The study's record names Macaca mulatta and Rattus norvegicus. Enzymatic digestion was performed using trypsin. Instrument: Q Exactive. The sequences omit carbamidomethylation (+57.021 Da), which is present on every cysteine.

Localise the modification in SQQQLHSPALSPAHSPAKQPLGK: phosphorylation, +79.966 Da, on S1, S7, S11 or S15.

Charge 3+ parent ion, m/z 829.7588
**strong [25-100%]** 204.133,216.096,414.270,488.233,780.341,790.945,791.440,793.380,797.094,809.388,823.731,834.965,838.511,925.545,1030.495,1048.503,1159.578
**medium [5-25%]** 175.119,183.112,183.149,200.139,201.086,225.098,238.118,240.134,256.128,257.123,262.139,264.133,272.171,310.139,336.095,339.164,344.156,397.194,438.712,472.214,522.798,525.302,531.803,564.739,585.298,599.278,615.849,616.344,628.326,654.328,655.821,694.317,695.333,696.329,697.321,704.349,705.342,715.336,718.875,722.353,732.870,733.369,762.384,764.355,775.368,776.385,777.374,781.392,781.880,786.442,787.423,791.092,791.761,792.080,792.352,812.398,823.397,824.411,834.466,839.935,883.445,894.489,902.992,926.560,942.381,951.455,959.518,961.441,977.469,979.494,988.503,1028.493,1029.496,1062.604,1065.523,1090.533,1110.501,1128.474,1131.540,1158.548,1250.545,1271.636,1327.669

The peptide is SQQQLHSPALS[Phospho]PAHSPAKQPLGK; the site is S11. Ion evidence (b7+ at 809.388, y16++ at 839.935 and b9+ at 977.469) fits S11, not S7. The fragment evidence, y10++ at 531.803, y12++ at 615.849 and y9+ at 925.545, agrees with S11 but not with S15. b2+ at 216.096, b6+ at 722.353 and b7+ at 809.388 will fit S11 but will not fit S1.

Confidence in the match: 99%
Explained peaks:
* 200.139 = internal AK
* 204.133 = y2+
* 216.096 = b2+
* 225.098 = internal HS
* 238.118 = internal SPA-H2O
* 256.128 = internal SPA
* 257.123 = internal QQ
* 336.095 = internal S[Phospho]PA
* 344.156 = b3+
* 414.270 = y4+
* 472.214 = b4+
* 522.798 = y10-H2O++
* 525.302 = y5-NH3+
* 531.803 = y10++
* 585.298 = b5+
* 615.849 = y12++
* 704.349 = b6-H2O+
* 722.353 = b6+
* 732.870 = b14-H3PO4++
* 733.369 = b14-H3PO4++ 13C
* 776.385 = b15-H3PO4++
* 781.392 = a7+
* 790.945 = y16-H3PO4++
* 791.440 = y16-H3PO4++ 13C
* 792.352 = b7-NH3+
* 797.094 = precursor-H3PO4+++
* 809.388 = b7+
* 834.466 = y17-H3PO4++
* 834.965 = y17-H3PO4++ 13C
* 838.511 = y8+
* 839.935 = y16++
* 883.445 = y17++
* 902.992 = y18-H3PO4++
* 925.545 = y9+
* 977.469 = b9+
* 988.503 = b19-H3PO4++
* 1028.493 = b19-H2O++
* 1062.604 = y10+
* 1159.578 = b11-H3PO4+
* 1327.669 = b13-H3PO4+